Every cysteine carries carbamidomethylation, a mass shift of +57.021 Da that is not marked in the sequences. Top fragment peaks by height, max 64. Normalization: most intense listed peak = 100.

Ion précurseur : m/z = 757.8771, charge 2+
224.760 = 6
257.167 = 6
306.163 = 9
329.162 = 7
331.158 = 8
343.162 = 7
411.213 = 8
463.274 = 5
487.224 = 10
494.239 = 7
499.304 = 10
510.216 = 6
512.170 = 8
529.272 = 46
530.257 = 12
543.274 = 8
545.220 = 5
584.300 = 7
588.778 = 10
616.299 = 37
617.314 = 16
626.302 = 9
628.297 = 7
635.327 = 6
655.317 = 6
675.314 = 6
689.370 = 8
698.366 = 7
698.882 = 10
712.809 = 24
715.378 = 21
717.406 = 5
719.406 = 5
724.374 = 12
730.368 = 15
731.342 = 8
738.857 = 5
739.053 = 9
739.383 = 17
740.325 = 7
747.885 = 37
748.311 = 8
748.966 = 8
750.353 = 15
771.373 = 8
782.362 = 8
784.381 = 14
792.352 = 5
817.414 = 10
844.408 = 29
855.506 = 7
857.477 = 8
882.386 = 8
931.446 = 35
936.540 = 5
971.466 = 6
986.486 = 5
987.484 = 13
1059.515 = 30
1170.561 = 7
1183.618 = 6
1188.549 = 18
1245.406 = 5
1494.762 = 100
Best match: ALAAEQSEVSPEQR
Conf.: almost certain, 99%
Could also be: none
Modifications: none
Chemical formula: C62H103N19O25
Mass error: +1.6 ppm
Cleavages seen: 7 of 13
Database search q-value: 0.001
Source protein: Probable diguanylate cyclase DgcJ (dgcJ, P76237)
Location: 67-80
Neutral mass: 1513.740 Da
Stretches of unproven order: A1-A4, P11-R14
Peaks accounted for:
m/z 529.27: y4
m/z 616.30: y5
m/z 931.45: y8
m/z 1059.52: y9
m/z 844.41: y7
m/z 715.38: y6
m/z 1188.55: y10
m/z 530.26: y9^2+
m/z 782.36: b8-H2O
m/z 584.30: b6
m/z 1170.56: y10-H2O
m/z 986.49: b10

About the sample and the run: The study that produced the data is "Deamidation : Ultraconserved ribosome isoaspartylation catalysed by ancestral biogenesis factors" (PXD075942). The sample was obtained from Escherichia coli. Recorded for this sample: dose: 100 ng injected. Digestion enzyme: trypsin. The spectra were recorded on timsTOF Pro 2.